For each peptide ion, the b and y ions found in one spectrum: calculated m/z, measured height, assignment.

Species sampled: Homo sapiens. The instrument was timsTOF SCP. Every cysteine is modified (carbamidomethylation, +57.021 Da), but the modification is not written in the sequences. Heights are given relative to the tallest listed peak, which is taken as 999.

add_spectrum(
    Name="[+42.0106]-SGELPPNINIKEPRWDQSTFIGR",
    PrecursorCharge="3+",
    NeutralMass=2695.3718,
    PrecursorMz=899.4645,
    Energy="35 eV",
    data=[(316.1139,999,"b_3"),(429.1980,342,"b_4"),(526.2507,119,"b_5"),(680.3726,125,"y_6"),(681.8493,217,"y_11++"),(746.3706,239,"y_12++"),(794.4281,538,"b_14++"),(808.4312,342,"y_7"),(810.4181,451,"y_13++"),(850.4305,271,"b_8"),(866.9601,326,"y_14++"),(1086.0714,369,"y_18++"),(1134.5978,261,"y_19++")]
)

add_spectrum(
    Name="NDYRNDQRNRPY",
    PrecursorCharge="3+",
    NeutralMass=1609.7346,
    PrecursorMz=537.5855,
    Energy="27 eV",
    data=[(279.1339,299,"y_2"),(353.1932,453,"y_5++"),(417.2225,999,"y_6++"),(531.7574,376,"y_8++"),(549.2416,252,"b_4"),(549.2780,170,"y_4"),(609.8080,386,"y_9++"),(778.3115,247,"b_6")]
)

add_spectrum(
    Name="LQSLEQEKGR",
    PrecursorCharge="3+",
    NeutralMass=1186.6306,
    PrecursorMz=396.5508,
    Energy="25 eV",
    data=[(242.1499,666,"b_2"),(360.2354,500,"y_3"),(473.7513,999,"y_8++"),(489.2780,552,"y_4"),(617.3365,510,"y_5"),(746.3792,718,"y_6"),(859.4632,406,"y_7")]
)

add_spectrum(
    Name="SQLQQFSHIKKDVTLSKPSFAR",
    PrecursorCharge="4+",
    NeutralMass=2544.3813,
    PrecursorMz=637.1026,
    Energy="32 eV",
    data=[(216.0979,262,"b_2"),(329.1819,248,"b_3"),(393.2245,292,"y_3"),(457.2405,460,"b_4"),(478.7329,642,"b_8++"),(480.2565,532,"y_4"),(577.3093,999,"y_5"),(610.8353,591,"y_11++"),(705.4042,423,"y_6"),(792.4363,343,"y_7"),(920.9995,510,"b_16++"),(1006.5680,387,"y_9")]
)

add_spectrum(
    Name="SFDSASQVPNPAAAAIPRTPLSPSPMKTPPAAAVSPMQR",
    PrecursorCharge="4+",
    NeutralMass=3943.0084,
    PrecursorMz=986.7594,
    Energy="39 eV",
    data=[(350.1347,915,"b_3"),(437.1667,366,"b_4"),(508.2038,943,"b_5"),(562.7977,591,"y_11++"),(618.3028,324,"y_5"),(822.3628,563,"b_8"),(1124.5881,999,"y_11")]
)